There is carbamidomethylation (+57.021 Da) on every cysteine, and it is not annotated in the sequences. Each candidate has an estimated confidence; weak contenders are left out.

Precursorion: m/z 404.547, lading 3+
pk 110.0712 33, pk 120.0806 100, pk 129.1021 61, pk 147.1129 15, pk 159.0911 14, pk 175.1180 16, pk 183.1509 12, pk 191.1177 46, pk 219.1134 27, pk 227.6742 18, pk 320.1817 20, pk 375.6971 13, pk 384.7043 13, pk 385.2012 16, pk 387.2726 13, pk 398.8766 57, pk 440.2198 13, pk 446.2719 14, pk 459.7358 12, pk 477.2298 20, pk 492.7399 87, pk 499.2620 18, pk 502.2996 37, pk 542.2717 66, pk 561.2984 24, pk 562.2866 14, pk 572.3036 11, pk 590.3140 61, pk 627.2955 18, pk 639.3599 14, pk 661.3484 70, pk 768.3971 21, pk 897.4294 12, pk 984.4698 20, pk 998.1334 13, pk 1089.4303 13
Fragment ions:
  175.1180 y1
  387.2726 y3
  502.2996 y4
  639.3599 y5
  320.1817 y5^2
  768.3971 y6
  384.7043 y6^2
  897.4294 y7
  984.4698 y8
  492.7399 y8^2
  542.2717 y9^2
  375.6971 y6-18^2
  440.2198 y7-18^2
  398.8766 p-17^3
  110.0712 imm(H)
What it could be:
* KVSEEHDVLR: 99%
Mods: none
Formula: C51H86N16O18
Intensity explained: 42%
Backbone bonds with an ion: 8 of 9
Protein: Hematopoietic lineage cell-specific protein (HCLS1, P14317)
Location: 60-69
Specificity: one end was not made by the enzyme

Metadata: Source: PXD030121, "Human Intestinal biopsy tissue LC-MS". Taxonomy: Homo sapiens. Proteomic analysis of colon biopsy tissue from ulcerative colitis patients, comparing responders and non-responders to infliximab, and severe versus mild disease without infliximab history. The aim is to identify candidate drug targets and predictors of non-response to infliximab. Experimental condition: material: colon biopsy tissue; clinical group: severe ulcerative colitis; treatment: none (no infliximab history). The proteins underwent trypsin digestion. Instrument: Orbitrap Exploris 480; fragmentation: HCD.